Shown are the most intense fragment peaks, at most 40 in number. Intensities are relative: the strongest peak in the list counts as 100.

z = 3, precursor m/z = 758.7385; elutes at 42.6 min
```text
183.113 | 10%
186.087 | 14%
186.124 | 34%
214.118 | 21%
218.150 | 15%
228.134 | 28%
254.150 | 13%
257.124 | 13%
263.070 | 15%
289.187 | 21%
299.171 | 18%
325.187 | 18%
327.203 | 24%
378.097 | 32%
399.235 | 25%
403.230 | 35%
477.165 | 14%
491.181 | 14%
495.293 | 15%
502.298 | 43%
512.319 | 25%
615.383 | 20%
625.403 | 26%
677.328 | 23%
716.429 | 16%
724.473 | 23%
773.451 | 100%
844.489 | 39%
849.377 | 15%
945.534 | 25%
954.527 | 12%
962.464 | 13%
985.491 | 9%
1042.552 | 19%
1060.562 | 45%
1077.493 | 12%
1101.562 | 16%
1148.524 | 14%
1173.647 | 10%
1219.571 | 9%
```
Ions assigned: 218.150 -> y2, 289.187 -> y3, 403.230 -> y4, 502.298 -> y5, 615.383 -> y6, 716.429 -> y7, 773.451 -> y8, 844.489 -> y9, 945.534 -> y10, 1060.562 -> y11, 1173.647 -> y12, 186.124 -> b2, 399.235 -> b4, 512.319 -> b5, 625.403 -> b6, 724.473 -> b7, 954.527 -> b9, 1101.562 -> b10, 1042.552 -> y11-H2O, 495.293 -> b5-NH3, 186.087 -> int. NA, 214.118 -> int. NV, 257.124 -> int. NAA, 263.070 -> int. DM(+15.99), 327.203 -> int. NVL, 378.097 -> int. DDM(+15.99), 477.165 -> int. VDDM(+15.99), 491.181 -> int. DDM(+15.99)I
Interpretation: GKNVLLVDDM(+15.99)IDTAGTIVNAAK 0.99
Chemical formula: C97H168N26O34S | Explained intensity: 80% | Bond coverage: 17 of 21 | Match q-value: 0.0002 | Protein match: Ribose-phosphate pyrophosphokinase (prs, Q8KCQ2) | Precursor neutral mass: 2273.194 Da

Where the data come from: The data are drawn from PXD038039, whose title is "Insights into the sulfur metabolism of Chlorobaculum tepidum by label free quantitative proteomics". The sample is from Chlorobaculum tepidum TLS. Conditions of this sample: material: extracellular sulfur globules; time: 20 hours post incubation. The digestion used trypsin. Fragmentation | HCD.